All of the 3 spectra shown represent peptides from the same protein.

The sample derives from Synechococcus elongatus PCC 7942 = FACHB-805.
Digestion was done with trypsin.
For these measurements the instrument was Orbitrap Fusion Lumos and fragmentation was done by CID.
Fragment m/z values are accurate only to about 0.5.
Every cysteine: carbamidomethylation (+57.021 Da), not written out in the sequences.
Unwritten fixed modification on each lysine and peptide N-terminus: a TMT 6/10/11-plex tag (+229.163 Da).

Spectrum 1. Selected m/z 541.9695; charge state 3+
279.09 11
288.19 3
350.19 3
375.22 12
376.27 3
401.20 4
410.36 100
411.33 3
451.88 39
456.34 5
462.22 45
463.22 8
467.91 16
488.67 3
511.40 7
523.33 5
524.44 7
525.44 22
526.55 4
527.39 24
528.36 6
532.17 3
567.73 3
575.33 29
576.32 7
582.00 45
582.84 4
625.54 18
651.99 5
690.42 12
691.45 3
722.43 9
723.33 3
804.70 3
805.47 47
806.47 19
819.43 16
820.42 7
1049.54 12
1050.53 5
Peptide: LLAYDPFISAER
Est. probability: 99%
What each peak is:
m/z 288.19: y(5)++
m/z 375.22: y(3)
m/z 376.27: y(3) isotope
m/z 401.20: y(7)-H2O++
m/z 410.36: y(7)++
m/z 451.88: b(6)++
m/z 456.34: b(2)
m/z 462.22: y(4)
m/z 463.22: y(4) isotope
m/z 467.91: y(8)++
m/z 525.44: b(7)++
m/z 527.39: b(3)
m/z 528.36: b(3) isotope
m/z 575.33: y(5)
m/z 576.32: y(5) isotope
m/z 582.00: b(8)++
m/z 625.54: b(9)++
m/z 651.99: b(10)-H2O++
m/z 690.42: b(4)
m/z 691.45: b(4) isotope
m/z 722.43: y(6)
m/z 723.33: y(6) isotope
m/z 805.47: b(5)
m/z 806.47: b(5) isotope
m/z 819.43: y(7)
m/z 820.42: y(7) isotope
m/z 1049.54: b(7)
m/z 1050.53: b(7) isotope

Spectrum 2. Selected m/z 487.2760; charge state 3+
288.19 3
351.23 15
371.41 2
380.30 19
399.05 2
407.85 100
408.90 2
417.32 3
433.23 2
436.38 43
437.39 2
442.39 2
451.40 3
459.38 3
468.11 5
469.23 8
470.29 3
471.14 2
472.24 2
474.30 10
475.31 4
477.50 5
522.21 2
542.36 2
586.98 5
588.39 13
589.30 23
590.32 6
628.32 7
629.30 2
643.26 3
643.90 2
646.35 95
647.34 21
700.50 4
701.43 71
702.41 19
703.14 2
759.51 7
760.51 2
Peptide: VMGALLGDGEIR
Est. probability: 99%
What each peak is:
m/z 288.19: y(2)
m/z 351.23: b(5)++
m/z 380.30: y(7)++
m/z 407.85: b(6)++
m/z 417.32: y(3)
m/z 436.38: b(7)++
m/z 442.39: b(2)-H2O
m/z 474.30: y(4)
m/z 475.31: y(4) isotope
m/z 586.98: b(10)++
m/z 588.39: b(4)
m/z 589.30: y(5)
m/z 590.32: y(5) isotope
m/z 628.32: y(6)-H2O
m/z 629.30: y(6)-H2O isotope
m/z 646.35: y(6)
m/z 647.34: y(6) isotope
m/z 701.43: b(5)
m/z 702.41: b(5) isotope
m/z 759.51: y(7)
m/z 760.51: y(7) isotope

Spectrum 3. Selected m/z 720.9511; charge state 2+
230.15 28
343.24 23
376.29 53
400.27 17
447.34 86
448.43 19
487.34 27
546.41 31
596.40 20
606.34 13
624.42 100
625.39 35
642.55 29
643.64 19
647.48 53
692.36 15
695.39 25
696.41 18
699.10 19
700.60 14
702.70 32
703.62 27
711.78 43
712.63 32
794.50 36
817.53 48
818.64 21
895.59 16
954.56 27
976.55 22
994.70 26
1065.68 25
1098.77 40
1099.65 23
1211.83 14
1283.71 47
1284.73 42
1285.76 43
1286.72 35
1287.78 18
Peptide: IGSHVATVAK
Est. probability: 98%
What each peak is:
m/z 343.24: b(1)
m/z 376.29: y(1)
m/z 400.27: b(2)
m/z 447.34: y(2)
m/z 448.43: y(2) isotope
m/z 487.34: b(3)
m/z 546.41: y(3)
m/z 596.40: a(4)
m/z 606.34: b(4)-H2O
m/z 624.42: b(4)
m/z 625.39: b(4) isotope
m/z 647.48: y(4)
m/z 711.78: parent-H2O++
m/z 794.50: b(6)
m/z 817.53: y(6)
m/z 818.64: y(6) isotope
m/z 895.59: b(7)
m/z 954.56: y(7)
m/z 976.55: b(8)-H2O
m/z 994.70: b(8)
m/z 1065.68: b(9)
m/z 1098.77: y(9)
m/z 1099.65: y(9) isotope

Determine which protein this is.
D-3-phosphoglycerate dehydrogenase (Synpcc7942_1501, Q31N38).

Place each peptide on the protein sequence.
IGSHVATVAK (167-176), LLAYDPFISAER (182-193), VMGALLGDGEIR (446-457).

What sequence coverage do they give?
6%, that is 34 of 546 residues.